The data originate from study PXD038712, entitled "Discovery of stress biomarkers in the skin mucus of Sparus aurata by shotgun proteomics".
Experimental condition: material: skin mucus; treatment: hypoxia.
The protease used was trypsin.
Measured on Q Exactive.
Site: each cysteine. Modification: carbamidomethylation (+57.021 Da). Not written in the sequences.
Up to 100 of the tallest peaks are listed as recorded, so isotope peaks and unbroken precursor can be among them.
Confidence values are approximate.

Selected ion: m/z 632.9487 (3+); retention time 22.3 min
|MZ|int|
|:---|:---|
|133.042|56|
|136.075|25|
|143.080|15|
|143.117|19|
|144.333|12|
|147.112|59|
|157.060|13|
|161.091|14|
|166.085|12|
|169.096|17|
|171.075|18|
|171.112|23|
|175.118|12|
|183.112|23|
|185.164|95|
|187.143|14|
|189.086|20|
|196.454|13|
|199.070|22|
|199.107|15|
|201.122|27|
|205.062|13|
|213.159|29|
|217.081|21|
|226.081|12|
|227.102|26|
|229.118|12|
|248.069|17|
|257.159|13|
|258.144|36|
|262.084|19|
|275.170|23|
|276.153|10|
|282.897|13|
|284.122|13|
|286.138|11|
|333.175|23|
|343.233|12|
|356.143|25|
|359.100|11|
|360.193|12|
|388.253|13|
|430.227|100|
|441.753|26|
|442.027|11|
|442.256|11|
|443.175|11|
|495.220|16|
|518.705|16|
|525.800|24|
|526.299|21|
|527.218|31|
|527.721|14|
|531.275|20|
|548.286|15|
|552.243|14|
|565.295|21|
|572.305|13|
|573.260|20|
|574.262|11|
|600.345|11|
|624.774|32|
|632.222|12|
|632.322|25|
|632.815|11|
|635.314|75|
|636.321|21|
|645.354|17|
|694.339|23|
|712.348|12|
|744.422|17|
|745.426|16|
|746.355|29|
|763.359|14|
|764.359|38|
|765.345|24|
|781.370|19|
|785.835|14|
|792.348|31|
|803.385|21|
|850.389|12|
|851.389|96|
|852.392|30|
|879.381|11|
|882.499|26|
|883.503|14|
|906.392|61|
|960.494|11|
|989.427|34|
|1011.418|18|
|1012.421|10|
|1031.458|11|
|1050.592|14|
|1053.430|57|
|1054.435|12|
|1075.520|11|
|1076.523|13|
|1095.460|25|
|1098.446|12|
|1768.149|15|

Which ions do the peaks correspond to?
147.112,y1 +K
275.170,y2 +Q
388.253,y3 +L
548.286,y4 +C
635.314,y5 +S
764.359,y6 +E
851.389,y7 +S
1011.418,y8 +C
1098.446,y9 +S
229.118,b2 +EV
712.348,b6
257.159,y2-H2O
258.144,y2-NH3
746.355,y6-H2O
565.295,b5-H2O
694.339,b6-H2O
781.370,b7-H2O
201.122,a2
356.143,int PEE
443.175,int PEES
133.042,immonium C(cam)
636.321,y5+i
852.392,y7+i
1012.421,y8+i

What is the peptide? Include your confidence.
EVKPEESSCSESCLQK
Confidence: almost certain
Other contenders: n/a
Likely also present: STDSEVSQSPVK, 2+, precursor 632.31. Ions: b2 189.086, y3 343.233, y6 645.354, y7 744.422, y9 960.494, y10 1075.520